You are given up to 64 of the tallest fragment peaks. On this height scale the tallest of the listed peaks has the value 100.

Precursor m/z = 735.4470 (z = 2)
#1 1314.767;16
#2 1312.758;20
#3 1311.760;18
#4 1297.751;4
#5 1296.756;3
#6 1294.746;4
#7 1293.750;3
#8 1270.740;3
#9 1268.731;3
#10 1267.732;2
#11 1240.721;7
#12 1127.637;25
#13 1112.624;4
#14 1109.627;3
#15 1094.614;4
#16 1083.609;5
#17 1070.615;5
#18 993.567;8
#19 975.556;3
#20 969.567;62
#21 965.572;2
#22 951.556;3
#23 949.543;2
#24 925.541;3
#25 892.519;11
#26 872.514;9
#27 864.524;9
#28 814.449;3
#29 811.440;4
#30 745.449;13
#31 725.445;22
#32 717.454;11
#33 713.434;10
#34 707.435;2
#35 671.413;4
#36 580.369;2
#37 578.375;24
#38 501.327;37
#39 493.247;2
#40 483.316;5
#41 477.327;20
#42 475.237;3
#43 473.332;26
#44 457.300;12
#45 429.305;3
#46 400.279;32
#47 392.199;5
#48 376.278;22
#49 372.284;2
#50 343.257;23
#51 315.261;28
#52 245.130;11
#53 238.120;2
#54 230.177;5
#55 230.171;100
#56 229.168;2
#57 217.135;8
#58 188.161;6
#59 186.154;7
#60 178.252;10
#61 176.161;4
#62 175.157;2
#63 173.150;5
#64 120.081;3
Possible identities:
  [+229.1629]-IGTPFFTTK[+229.1629]: 0.75
  [+229.1629]-LGTPFFTTK[+229.1629]: 0.25
Measured neutral mass: 1468.879 Da
Labelled peaks (first sequence): imm(F) (120.081); internal PF-CO (217.135); cleaved tag (230.171); internal PF (245.130); a1 (315.261); b1 (343.257); a2 (372.284); y1 (376.278); internal PFF (392.199); b2 (400.279); a3 (473.332); y2 (477.327); b3-H2O (483.316); internal TPFF (493.247); b3 (501.327); y3 (578.375); b4-H2O (580.369); y4-H2O (707.435); a5 (717.454); y4 (725.445); b5 (745.449); a6 (864.524); y5 (872.514); b6 (892.519); y6-H2O (951.556); a7 (965.572); y6 (969.567); b7-H2O (975.556); b7 (993.567); y7 (1070.615); b8 (1094.614); y8-H2O (1109.627); y8 (1127.637)

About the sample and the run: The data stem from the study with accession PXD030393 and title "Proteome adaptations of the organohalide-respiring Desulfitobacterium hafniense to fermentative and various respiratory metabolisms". The biological source of the sample is Desulfitobacterium hafniense DCB-2. Sample conditions: strain: DCB-2; material: cells; extract: OFF-Gel peptide fraction; fraction: 12. Protease used: trypsin. The peptide ions were fragmented by HCD; the mass spectrometer was Orbitrap Fusion Lumos.